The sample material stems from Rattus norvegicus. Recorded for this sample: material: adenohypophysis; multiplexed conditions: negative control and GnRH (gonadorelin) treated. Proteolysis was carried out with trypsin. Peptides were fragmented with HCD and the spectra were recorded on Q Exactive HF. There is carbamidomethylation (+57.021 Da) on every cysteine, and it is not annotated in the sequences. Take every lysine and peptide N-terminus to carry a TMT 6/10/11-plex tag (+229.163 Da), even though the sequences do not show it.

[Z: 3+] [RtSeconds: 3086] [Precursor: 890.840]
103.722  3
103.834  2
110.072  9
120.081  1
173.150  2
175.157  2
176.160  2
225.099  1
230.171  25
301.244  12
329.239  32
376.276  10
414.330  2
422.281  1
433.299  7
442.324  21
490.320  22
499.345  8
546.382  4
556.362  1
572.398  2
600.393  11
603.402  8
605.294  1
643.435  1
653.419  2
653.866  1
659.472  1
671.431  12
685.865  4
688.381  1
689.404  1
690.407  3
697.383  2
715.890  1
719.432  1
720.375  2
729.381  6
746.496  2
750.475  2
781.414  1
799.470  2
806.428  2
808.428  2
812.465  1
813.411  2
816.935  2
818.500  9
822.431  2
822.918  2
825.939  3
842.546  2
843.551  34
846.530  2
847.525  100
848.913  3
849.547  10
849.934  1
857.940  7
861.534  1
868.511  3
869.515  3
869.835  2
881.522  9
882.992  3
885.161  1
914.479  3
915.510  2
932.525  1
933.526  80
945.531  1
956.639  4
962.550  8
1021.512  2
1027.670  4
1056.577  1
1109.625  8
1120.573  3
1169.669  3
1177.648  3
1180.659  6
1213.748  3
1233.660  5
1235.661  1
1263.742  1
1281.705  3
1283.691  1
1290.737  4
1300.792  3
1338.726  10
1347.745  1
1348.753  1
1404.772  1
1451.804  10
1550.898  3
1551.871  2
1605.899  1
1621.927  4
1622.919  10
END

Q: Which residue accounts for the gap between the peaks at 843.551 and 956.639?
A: Gap: 113.088 | Match: leucine or isoleucine (L/I) | Residue mass: 113.084

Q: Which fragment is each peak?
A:
110.072  imm(H)
230.171  cleaved tag
376.276  y1
422.281  y6++
546.382  y3
659.472  y4
685.865  b10++
690.407  b4
719.432  y11++
720.375  b11-H2O++
729.381  b11++
746.496  y5
813.411  b12-H2O++
822.431  b12++
843.551  y6
857.940  b13++
885.161  precursor-NH3+++
914.479  b14++
956.639  y7
1021.512  b7
1027.670  y8
1056.577  b8-CH4SO
1120.573  b8
1169.669  b9-CH4SO
1213.748  y9
1233.660  b9
1300.792  y10

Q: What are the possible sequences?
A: M(+15.99)LISSEDVLHSWAIPSLGLK
Confidence: 0.98
Apparently also in the isolation window: VLGTAFDPFLGGK, 2+, precursor 890.53. Ions: y2 433.299, b2 442.324, y3 490.320, b3 499.345, b4 600.393, y4 603.402, b5 671.431, y5 750.475, b6 818.500, y6 847.525, b7 933.526, y7 962.550, y8 1109.625, b9 1177.648, y9 1180.659, y10 1281.705, b10 1290.737, y11 1338.726, b12 1404.772, y12 1451.804